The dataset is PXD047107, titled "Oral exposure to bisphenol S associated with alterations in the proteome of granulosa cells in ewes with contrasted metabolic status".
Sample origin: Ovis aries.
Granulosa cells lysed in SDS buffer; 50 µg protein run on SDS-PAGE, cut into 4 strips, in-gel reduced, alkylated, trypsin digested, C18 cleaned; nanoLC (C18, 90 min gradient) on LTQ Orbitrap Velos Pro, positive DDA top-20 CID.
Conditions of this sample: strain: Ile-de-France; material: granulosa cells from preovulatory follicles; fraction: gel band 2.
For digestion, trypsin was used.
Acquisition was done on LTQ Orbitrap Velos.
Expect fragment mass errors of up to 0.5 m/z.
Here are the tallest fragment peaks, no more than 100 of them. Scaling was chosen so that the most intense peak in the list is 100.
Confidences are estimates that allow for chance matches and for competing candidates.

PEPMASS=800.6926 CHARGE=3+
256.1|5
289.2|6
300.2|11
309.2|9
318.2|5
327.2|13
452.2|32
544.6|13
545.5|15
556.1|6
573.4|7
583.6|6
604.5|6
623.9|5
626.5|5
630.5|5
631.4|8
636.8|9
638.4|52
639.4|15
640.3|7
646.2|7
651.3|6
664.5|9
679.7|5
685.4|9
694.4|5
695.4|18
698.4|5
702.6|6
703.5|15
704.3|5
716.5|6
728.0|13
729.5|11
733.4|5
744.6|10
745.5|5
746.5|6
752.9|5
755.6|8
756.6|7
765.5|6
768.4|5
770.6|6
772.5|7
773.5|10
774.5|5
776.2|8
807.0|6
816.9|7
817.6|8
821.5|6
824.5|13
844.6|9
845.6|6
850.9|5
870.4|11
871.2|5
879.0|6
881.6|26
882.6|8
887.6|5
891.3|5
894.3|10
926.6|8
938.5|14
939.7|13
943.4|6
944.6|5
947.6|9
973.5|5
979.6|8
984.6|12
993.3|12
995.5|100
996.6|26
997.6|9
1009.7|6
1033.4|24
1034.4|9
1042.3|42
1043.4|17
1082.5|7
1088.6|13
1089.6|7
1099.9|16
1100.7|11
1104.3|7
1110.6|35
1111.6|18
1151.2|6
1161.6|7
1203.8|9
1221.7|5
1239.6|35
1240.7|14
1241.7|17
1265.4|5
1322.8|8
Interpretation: TTDPTKQC[Propionamide]SKEDGGGWWYNR (0.85)
Calculated mass: 2399.0601 Da
Bond coverage: 15 of 19
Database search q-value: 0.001
Neutral mass: 2399.056 Da
Order taken from the database: T5-K6, S9-K10, N19-R20
Identified fragments:
289.2,y2
300.2,b3-H2O
318.2,b3
452.2,y3
626.5,b6-H2O
636.8,b11-H2O(2+)
638.4,y4
639.4,y4 13C
703.5,b12(2+)
728.0,y12(2+)
772.5,b7
824.5,y5
879.0,y14(2+)
881.6,y6
882.6,y6 13C
938.5,y7
993.3,y16(2+)
995.5,y8
996.6,y8 13C
1033.4,b9 or y17-H2O(2+)
1042.3,y17(2+)
1099.9,y18(2+)
1110.6,y9
1111.6,y9 13C
1161.6,b10
1239.6,y10
1240.7,y10 13C